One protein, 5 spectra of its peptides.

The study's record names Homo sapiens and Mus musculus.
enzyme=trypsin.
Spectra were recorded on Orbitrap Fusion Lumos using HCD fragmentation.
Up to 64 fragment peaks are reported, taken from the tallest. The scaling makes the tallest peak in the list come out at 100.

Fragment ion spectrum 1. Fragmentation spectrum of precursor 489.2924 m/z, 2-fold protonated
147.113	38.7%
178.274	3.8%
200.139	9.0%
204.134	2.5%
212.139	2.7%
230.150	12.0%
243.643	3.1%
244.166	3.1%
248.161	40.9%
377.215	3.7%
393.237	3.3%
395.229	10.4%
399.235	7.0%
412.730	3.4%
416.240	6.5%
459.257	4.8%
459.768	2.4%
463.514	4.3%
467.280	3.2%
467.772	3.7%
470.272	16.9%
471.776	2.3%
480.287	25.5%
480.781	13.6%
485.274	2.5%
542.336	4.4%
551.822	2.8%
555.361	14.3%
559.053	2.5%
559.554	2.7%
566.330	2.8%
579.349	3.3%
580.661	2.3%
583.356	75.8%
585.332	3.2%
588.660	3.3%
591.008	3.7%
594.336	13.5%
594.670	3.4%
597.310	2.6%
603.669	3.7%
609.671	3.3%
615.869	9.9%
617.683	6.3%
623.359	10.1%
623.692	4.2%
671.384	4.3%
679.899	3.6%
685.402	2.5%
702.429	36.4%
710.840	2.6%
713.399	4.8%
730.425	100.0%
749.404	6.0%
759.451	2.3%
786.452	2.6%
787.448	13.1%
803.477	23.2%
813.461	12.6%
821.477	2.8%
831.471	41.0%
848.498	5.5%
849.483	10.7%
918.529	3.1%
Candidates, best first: {"RLEALFTK": 0.99}
Fragment assignments:
147.11  y1
230.15  y2-H2O
248.16  y2
377.22  y3-H2O
395.23  y3
399.24  b3
416.24  b7 2+
470.27  b4
480.29  precursor-H2O 2+
480.78  precursor-NH3 2+
555.36  a5
566.33  b5-NH3
579.35  y5
583.36  b5
702.43  a6
713.40  b6-NH3
730.43  b6
803.48  a7
813.46  b7-H2O
821.48  y7
831.47  b7

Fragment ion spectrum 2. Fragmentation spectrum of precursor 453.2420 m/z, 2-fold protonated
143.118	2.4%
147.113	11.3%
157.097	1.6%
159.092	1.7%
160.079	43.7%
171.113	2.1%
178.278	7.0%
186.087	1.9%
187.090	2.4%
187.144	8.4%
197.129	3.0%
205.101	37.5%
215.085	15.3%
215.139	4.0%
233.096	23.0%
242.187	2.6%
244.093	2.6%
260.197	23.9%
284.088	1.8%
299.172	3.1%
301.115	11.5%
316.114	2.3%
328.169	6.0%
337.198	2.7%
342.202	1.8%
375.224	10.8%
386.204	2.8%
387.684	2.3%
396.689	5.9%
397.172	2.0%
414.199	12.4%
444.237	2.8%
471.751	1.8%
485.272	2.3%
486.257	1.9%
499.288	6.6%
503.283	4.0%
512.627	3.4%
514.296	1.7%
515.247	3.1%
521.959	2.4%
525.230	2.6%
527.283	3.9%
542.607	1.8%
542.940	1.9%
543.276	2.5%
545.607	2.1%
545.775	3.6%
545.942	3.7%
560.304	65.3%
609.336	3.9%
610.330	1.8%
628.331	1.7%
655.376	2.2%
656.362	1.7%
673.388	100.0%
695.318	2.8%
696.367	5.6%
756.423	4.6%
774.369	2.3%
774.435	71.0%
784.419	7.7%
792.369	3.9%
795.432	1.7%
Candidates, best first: {"MTLGQDLK": 0.99}
Fragment assignments:
143.12  LG-CO internal
147.11  y1
171.11  LG internal
186.09  GQ internal
187.14  TL-CO internal
197.13  TL-H2O internal
205.10  a2
215.09  b2-H2O
215.14  TL internal
233.10  b2
242.19  y2-H2O
244.09  QD internal
260.20  y2
299.17  LGQ internal
301.12  GQD internal
328.17  b3-H2O
337.20  y6 2+
375.22  y3
414.20  LGQD internal
444.24  precursor-H2O 2+
485.27  y4-H2O
486.26  y4-NH3
503.28  y4
543.28  y5-NH3
560.30  y5
655.38  y6-H2O
656.36  y6-NH3
673.39  y6
756.42  y7-H2O
774.44  y7

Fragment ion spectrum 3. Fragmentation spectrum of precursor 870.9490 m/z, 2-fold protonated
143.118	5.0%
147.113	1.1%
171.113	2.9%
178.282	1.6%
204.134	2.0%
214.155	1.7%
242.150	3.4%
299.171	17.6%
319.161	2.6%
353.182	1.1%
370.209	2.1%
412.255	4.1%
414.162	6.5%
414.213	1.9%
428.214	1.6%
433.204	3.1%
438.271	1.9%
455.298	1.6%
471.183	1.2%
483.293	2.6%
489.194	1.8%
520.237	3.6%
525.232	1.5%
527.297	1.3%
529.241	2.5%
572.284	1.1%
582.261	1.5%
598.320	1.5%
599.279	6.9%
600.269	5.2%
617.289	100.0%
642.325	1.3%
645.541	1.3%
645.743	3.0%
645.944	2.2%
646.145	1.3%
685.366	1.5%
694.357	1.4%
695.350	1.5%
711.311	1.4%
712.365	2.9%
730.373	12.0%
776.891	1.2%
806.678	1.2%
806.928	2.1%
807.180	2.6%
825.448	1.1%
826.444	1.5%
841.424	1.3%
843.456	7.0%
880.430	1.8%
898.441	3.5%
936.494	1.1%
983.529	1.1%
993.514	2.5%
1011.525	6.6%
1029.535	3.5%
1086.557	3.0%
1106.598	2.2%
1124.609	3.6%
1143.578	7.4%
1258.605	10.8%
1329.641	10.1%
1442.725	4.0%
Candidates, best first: {"GIQLADGGWLIPSNDGK": 0.99}
Fragment assignments:
143.12  a2
147.11  y1
171.11  b2
204.13  y2
214.16  IQ-CO internal
242.15  IQ internal
299.17  b3
319.16  y3
412.26  b4
414.16  PSND internal
414.21  GGWL internal
428.21  QLAD internal
433.20  y4
455.30  a5
471.18  PSNDG internal
483.29  b5
520.24  y5
598.32  b6
599.28  y6-H2O
617.29  y6
694.36  b8-H2O
712.37  b8
730.37  y7
776.89  y15-H2O 2+
825.45  y8-H2O
843.46  y8
880.43  b9-H2O
898.44  b9
983.53  a10
993.51  b10-H2O
1011.53  b10
1029.54  y9
1086.56  y10
1106.60  b11-H2O
1124.61  b11
1143.58  y11
1258.61  y12
1329.64  y13
1442.73  y14

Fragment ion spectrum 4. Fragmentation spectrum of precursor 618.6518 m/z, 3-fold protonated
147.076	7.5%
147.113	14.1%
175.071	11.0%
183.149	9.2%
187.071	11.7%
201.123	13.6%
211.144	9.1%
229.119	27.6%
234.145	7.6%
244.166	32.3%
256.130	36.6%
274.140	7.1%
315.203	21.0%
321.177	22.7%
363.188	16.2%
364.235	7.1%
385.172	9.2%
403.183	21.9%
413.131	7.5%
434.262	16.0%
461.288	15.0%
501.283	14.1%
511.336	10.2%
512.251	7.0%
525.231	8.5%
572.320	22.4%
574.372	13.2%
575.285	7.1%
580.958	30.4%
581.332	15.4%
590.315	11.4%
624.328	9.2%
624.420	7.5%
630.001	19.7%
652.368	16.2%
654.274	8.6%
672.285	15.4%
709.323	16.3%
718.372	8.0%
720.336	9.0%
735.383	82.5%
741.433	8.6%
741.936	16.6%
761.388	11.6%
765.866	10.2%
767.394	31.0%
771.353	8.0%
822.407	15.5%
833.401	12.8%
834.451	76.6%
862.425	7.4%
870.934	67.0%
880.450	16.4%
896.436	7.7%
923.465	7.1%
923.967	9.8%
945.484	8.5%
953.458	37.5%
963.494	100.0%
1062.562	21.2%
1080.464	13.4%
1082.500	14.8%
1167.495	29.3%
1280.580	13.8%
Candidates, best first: {"IPLLHISSC[Carbamidomethyl]DQNISEK": 0.99}
Fragment assignments:
147.11  y1
183.15  a2
211.14  b2
363.19  y3
364.24  LLH internal
461.29  PLLH internal
574.37  b5
580.96  y15 3+
590.32  y5
709.32  y12 2+
718.37  y6
765.87  y13 2+
822.41  y14 2+
833.40  y7
862.43  y15-NH3 2+
870.93  y15 2+
1080.46  y9
1167.50  y10
1280.58  y11

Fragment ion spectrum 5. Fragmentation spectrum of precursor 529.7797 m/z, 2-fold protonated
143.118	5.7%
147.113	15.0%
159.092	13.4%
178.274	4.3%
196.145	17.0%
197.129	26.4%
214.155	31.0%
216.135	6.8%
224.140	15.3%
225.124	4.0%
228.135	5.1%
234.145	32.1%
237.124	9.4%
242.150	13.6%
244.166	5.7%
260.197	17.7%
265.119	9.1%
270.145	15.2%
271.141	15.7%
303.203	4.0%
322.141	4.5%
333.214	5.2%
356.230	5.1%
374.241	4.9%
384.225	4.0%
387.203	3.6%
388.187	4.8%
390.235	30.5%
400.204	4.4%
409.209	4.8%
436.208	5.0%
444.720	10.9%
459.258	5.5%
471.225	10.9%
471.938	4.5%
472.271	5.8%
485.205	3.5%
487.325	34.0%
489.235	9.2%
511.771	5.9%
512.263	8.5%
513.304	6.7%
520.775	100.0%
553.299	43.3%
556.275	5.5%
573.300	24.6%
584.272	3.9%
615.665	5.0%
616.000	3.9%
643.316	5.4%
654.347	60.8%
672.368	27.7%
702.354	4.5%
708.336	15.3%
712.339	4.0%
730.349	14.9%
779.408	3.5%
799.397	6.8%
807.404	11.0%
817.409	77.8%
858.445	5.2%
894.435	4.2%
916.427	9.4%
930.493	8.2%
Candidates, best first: {"QLYTYGVSK": 0.99}
Fragment assignments:
147.11  y1
214.16  a2
216.14  y2-H2O
224.14  b2-H2O
225.12  b2-NH3
234.15  y2
237.12  YT-CO internal
242.15  b2
265.12  YT internal
322.14  TYG internal
333.21  y3
387.20  b3-H2O
388.19  b3-NH3
390.24  y4
400.20  y7-H2O 2+
409.21  y7 2+
485.21  YTYG internal
489.24  b4-NH3
520.78  precursor-H2O 2+
553.30  y5
654.35  y6
708.34  b6-H2O
799.40  y7-H2O
807.40  b7-H2O
817.41  y7
894.44  b8-H2O
930.49  y8
Probably mixed in: GLDRSNSWVNTGGPK/3 at m/z 529.93, with y2 244.17, y5 459.26, y6 573.30, b6 643.32, y7 672.37, b7 730.35, y8 858.45, b8 916.43

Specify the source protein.
Breast cancer type 2 susceptibility protein (BRCA2, P51587, Homo sapiens).